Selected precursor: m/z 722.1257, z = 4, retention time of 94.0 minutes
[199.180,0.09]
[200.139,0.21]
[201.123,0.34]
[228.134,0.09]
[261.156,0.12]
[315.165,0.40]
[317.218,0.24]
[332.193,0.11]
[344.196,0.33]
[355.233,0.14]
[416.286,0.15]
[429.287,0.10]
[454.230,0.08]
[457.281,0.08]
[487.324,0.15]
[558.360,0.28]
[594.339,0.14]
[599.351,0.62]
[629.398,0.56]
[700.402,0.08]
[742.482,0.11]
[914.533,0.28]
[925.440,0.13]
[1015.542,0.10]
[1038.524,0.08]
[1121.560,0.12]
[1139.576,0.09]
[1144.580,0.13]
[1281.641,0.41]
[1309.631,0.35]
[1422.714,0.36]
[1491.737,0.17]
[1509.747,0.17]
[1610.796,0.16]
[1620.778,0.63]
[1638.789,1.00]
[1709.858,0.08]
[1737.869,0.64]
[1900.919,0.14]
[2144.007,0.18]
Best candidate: ILQMHANSREEISEVYAGDIAAAVGLK
Certainty: 99%
Other possibilities: none close
Modified residues: none | Chemical formula: C125H205N35O41S | Theoretical neutral mass: 2884.4753 Da | Precursor error: -0.6 ppm | Intensity explained: 62% | Bonds covered: 14 of 26 | Protein: Elongation factor G (fusA, A0A0B6ALB8) | Residues: 354-380 | Precursor neutral mass: 2884.474 Da | Order not fixed by the main ion series: I1-Q3, M4-E11, G18-D19, G25-K27
Interpreted peaks: 199.18 [a2] | 228.13 [internal AVG] | 317.22 [y3] | 355.23 [b3] | 416.29 [y4] | 487.32 [y5] | 558.36 [y6] | 629.40 [y7] | 742.48 [y8] | 914.53 [y10] | 1309.63 [b11] | 1422.71 [b12] | 1491.74 [b13-H2O] | 1509.75 [b13] | 1610.80 [a14] | 1620.78 [b14-H2O] | 1638.79 [b14] | 1709.86 [a15] | 1737.87 [b15] | 1900.92 [b16] | 2144.01 [b19]
Probable second peptide in the scan: SLNIPVFIHESDLTPGLANK/3 at m/z 722.39, with 201.12 [b2] | 261.16 [y2] | 315.17 [b3] | 332.19 [y3] | 599.35 [y6] | 700.40 [y7] | 1015.54 [y10] | 1144.58 [y11] | 1281.64 [y12]

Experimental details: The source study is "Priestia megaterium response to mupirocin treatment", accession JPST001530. The sample derives from Priestia megaterium NBRC 15308 = ATCC 14581. Digested with trypsin. Spectra from Q Exactive.